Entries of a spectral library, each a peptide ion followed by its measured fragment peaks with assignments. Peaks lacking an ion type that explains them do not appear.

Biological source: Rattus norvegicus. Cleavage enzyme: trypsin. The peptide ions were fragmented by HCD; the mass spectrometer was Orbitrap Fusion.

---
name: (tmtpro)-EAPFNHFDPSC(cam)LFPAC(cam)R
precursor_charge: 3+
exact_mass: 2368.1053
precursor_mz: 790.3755
MZ: [120.081,158.092,175.119,224.114,252.109,285.135,305.215,318.123,329.128,345.123,359.171,400.161,406.262,430.211,434.257,458.207,477.299,486.213,492.249,500.762,503.239,505.294,623.298,631.810,633.281,650.308,721.419,749.413,763.392,835.462,863.458,923.421,1010.454,1107.506,1222.531,1369.599,1370.607]
intensity: [124,55,208,56,70,74,168,103,70,94,80,64,100,54,469,72,58,253,85,124,337,715,73,194,55,131,111,215,86,120,548,92,72,999,117,55,69]
label: ["imm. F","y1-NH3","y1","internal NH-CO","internal NH","internal HF","tag ion","y2-NH3","internal PAC(cam)","internal PSC(cam)","internal PFN","internal HFD","a1","internal APFN","b1","internal PSC(cam)L","a2","y4-NH3","b6-NH3++","b6++","y4","b2","b8-NH3++","b8++","y5-NH3","y5","a4","b4","y6","a5","b5","y7","y8","y9","y10","y11","y11 iso1"]
Probability correct: 99%